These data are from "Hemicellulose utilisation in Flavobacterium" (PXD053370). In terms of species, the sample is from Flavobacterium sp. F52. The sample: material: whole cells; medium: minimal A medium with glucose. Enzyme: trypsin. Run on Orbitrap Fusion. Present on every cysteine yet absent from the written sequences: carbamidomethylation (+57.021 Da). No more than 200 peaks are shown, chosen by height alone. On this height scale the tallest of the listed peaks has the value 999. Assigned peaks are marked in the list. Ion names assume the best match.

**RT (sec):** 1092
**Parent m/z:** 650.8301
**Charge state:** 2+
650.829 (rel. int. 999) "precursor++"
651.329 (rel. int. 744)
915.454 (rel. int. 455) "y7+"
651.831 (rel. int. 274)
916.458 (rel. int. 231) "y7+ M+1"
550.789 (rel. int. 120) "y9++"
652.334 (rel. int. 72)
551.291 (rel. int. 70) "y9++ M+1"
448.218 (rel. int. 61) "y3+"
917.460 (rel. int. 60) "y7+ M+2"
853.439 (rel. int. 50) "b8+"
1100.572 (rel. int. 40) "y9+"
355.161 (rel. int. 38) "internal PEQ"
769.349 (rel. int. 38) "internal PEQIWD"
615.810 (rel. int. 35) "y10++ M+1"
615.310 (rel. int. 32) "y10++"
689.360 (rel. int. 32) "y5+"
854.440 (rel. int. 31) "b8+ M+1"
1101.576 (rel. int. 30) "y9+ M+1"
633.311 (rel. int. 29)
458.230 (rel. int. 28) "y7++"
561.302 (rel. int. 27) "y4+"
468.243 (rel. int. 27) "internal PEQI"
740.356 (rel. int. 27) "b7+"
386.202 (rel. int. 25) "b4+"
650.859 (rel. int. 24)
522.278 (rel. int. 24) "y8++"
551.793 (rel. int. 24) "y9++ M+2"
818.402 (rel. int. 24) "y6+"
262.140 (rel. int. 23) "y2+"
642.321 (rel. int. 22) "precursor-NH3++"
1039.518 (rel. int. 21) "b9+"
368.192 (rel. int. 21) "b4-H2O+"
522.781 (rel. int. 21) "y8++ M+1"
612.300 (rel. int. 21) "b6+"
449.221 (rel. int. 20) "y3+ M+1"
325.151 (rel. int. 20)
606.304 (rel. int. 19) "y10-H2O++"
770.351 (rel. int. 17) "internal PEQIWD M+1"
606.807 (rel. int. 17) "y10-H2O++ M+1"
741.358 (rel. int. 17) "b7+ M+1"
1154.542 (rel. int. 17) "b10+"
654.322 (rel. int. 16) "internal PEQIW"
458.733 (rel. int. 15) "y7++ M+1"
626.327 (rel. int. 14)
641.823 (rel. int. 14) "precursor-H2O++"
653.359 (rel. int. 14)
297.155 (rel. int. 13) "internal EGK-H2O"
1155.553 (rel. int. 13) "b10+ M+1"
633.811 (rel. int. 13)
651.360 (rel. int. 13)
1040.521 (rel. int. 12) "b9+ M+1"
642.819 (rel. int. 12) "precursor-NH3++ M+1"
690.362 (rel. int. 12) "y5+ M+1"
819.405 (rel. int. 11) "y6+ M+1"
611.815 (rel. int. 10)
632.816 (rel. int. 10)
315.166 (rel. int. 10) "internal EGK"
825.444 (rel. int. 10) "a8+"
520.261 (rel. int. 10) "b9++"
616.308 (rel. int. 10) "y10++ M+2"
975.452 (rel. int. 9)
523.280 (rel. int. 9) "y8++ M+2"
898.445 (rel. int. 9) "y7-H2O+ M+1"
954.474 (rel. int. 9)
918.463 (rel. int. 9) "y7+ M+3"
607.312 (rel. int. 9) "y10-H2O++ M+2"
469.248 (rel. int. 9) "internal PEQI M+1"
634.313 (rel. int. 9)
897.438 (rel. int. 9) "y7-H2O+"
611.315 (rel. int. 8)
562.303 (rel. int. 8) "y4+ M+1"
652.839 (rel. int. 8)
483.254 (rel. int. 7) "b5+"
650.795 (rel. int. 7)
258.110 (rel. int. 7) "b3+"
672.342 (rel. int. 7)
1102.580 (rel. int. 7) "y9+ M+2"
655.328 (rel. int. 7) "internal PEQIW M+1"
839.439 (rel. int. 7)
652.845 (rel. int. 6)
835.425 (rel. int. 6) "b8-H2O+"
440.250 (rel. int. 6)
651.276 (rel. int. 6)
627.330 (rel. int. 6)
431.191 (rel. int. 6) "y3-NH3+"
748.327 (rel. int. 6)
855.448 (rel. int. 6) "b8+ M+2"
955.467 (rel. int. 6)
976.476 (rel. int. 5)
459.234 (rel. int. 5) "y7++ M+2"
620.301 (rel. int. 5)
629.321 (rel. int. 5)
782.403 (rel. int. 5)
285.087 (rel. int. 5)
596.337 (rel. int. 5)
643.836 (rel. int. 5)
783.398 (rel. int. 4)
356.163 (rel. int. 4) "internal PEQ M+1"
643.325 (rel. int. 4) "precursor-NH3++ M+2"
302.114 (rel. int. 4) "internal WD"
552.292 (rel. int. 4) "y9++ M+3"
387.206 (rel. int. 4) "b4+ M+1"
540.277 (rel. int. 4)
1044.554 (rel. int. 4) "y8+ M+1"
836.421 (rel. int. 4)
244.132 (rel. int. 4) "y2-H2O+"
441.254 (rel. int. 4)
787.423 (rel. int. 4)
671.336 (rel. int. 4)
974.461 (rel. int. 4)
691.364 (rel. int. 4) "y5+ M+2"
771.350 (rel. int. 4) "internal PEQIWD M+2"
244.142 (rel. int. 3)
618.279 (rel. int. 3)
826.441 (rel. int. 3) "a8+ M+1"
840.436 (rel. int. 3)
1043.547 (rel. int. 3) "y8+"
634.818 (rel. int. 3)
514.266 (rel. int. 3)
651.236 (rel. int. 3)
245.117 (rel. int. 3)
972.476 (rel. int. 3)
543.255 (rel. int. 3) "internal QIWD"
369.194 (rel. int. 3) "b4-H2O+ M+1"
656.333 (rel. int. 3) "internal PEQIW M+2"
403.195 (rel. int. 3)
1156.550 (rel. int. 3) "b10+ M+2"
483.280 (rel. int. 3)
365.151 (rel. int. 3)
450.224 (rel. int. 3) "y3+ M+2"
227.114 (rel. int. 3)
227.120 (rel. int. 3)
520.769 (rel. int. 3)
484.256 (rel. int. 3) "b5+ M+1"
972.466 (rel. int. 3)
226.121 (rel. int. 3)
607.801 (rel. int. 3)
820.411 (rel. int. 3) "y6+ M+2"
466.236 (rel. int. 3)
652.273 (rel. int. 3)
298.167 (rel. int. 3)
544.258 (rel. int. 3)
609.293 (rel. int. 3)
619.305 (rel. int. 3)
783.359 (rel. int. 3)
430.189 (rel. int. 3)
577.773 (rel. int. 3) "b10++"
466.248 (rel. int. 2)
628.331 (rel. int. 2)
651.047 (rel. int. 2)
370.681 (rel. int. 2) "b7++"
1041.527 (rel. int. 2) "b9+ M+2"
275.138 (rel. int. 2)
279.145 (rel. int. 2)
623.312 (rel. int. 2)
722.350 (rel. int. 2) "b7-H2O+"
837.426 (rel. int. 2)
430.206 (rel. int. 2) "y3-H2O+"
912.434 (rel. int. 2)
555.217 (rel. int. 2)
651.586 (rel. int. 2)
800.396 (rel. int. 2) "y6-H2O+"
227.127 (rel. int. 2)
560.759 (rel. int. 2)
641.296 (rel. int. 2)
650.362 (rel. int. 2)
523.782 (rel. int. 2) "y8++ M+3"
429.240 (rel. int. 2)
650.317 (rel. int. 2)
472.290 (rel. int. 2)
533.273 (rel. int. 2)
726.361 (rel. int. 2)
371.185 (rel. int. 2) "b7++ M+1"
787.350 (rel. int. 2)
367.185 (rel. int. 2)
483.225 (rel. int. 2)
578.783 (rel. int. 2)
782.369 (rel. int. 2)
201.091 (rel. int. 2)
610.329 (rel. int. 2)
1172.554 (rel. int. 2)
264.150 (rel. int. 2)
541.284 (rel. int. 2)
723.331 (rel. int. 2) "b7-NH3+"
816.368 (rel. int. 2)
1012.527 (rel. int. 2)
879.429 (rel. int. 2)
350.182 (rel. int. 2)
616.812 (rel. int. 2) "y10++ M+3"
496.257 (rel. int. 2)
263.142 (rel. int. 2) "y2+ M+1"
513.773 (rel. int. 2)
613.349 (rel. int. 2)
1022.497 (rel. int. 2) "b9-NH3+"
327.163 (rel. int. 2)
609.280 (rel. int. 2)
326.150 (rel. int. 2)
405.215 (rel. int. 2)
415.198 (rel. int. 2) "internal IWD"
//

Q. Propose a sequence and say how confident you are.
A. AEGKPEQIWDK
Probability: 99%

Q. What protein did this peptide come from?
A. Elongation factor Ts (tsf, A0AA94JP97, Flavobacterium columnare), residues 255 to 265 (other genes whose proteins hold it: 1).

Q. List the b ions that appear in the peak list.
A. b3, b4, b5, b6, b7, b8, b9 and b10.

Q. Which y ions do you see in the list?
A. y2, y3, y4, y5, y6, y7, y8, y9 and y10.

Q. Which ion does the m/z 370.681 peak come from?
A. m/z 370.681, ion b7++, the first 7 residues (AEGKPEQ), charge 2+.